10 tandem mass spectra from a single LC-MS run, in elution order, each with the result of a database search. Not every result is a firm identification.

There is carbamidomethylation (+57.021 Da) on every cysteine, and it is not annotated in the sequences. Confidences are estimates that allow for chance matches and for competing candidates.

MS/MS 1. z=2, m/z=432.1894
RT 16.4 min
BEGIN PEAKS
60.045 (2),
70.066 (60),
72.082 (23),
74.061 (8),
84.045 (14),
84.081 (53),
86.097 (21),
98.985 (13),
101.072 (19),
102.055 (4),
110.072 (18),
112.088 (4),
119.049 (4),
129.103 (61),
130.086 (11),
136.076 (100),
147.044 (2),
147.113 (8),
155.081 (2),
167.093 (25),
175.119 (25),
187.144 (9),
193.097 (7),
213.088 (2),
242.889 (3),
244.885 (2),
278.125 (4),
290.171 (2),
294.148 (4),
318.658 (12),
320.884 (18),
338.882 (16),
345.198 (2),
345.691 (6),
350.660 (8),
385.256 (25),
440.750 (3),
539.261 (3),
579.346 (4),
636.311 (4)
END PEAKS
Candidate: unassigned

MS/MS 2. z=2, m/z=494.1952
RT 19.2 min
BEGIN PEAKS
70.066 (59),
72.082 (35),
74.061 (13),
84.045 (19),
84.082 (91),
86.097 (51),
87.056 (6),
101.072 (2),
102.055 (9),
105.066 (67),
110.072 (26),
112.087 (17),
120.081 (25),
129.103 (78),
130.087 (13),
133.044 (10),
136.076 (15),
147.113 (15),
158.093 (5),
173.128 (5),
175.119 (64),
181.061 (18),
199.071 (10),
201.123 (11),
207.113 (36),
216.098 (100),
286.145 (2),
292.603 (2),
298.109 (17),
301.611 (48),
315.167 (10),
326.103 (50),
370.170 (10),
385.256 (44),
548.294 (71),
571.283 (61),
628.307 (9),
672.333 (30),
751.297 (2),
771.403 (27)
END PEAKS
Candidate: unidentified

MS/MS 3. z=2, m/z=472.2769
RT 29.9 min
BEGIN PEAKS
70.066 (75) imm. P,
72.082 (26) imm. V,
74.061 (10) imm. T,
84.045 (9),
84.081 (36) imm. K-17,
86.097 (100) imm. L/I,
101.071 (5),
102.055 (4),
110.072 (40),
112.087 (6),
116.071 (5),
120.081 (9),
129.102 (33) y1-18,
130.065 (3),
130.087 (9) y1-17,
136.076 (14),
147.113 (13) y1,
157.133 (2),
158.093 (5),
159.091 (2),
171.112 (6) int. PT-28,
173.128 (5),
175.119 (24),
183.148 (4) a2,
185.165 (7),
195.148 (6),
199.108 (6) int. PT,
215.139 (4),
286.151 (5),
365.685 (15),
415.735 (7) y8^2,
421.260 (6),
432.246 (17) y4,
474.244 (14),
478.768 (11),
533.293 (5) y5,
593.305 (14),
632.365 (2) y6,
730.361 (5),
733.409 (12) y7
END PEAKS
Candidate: LPTVTPSTK (0.95)
Mass error: +0.7 ppm; Cleavages seen: 6 of 8

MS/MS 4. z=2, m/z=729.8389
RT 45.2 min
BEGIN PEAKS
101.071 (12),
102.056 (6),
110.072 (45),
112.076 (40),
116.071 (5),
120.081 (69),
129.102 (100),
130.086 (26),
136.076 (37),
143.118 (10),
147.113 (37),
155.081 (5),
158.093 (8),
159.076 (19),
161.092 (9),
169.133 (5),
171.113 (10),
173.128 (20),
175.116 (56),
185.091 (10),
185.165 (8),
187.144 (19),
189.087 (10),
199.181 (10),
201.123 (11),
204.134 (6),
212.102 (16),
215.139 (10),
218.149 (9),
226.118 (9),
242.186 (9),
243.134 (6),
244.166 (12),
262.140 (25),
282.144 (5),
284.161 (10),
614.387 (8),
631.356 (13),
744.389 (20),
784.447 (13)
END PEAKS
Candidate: no confident match

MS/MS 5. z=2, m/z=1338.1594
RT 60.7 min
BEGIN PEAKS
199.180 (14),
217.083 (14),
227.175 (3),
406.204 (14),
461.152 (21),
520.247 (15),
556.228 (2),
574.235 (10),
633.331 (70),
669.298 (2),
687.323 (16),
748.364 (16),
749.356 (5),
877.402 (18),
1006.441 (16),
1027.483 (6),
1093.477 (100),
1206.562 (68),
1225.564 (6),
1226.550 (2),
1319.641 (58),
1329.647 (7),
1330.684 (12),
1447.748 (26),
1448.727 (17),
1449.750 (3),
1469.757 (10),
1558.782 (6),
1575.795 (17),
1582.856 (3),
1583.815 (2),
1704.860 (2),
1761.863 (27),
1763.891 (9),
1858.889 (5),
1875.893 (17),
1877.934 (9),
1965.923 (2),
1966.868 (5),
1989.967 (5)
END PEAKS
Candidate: no confident match

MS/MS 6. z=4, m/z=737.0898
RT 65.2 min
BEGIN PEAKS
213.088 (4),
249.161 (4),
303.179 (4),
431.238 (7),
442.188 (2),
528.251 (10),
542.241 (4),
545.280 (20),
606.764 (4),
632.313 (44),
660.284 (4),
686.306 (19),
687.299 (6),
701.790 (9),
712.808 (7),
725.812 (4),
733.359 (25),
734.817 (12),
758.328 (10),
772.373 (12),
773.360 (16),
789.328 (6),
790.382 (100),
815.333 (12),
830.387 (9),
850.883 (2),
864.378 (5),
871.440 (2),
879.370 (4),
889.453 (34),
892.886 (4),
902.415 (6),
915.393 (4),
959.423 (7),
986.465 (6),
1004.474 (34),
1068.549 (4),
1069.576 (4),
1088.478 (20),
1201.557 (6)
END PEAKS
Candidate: unidentified

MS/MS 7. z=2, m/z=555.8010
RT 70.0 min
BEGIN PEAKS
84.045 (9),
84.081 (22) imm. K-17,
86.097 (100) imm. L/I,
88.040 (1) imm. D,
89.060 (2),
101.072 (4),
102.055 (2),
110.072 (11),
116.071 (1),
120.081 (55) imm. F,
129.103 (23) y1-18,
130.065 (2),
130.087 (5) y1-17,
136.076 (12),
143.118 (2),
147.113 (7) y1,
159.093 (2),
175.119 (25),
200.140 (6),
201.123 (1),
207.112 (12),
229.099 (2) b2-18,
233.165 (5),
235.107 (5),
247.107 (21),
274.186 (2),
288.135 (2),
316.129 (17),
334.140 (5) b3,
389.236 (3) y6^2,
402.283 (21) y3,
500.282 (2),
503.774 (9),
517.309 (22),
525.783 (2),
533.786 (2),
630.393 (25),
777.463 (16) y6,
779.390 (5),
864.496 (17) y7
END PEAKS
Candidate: M(+15.99)VSDFLRVK (0.35) or something unlisted (0.65)

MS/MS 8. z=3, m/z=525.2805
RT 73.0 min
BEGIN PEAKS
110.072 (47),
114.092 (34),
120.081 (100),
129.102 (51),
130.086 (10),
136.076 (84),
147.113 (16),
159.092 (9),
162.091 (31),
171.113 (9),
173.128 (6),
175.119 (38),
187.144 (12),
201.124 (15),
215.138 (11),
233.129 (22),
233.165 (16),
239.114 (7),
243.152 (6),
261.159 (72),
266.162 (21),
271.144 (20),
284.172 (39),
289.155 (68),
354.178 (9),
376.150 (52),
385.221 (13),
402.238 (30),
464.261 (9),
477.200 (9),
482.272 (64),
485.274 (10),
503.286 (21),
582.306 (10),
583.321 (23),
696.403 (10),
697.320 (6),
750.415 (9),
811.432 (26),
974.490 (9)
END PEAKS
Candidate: unidentified

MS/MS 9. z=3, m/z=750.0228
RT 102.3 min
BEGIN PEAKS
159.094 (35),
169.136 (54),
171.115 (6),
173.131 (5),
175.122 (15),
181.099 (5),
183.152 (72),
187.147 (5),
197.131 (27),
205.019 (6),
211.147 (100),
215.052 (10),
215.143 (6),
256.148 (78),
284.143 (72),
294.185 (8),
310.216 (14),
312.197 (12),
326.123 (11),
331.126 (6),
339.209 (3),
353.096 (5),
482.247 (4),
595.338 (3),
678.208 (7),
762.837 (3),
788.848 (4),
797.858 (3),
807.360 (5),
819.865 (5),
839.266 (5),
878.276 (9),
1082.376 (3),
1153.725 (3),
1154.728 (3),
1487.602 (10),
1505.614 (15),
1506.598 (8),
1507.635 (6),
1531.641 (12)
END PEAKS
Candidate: unassigned

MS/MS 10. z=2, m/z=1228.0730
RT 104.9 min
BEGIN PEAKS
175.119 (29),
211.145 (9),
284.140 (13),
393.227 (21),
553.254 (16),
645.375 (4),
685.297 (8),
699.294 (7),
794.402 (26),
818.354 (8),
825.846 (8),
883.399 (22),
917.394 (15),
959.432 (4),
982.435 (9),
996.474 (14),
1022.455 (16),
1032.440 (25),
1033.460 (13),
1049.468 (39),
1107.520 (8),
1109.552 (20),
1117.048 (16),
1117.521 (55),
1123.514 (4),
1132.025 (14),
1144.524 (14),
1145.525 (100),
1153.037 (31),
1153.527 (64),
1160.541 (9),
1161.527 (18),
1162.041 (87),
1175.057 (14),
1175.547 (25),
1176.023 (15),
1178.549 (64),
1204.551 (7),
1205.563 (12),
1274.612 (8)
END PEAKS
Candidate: unidentified

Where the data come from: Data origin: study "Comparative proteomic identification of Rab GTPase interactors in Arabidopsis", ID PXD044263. Origin (species): Arabidopsis thaliana. The study sought candidate interactors of post-Golgi Rab GTPases in Arabidopsis roots. GFP-tagged RAB-A5c, RAB-A2a and RAB-G3f were pulled down with anti-GFP beads from crosslinked microsomes, with untagged wild-type Col-0 plants as control, about three replicates per line. Interactor lists were ranked by comparing the proteomes. Proteolysis was carried out with trypsin. Spectrometer: Q Exactive.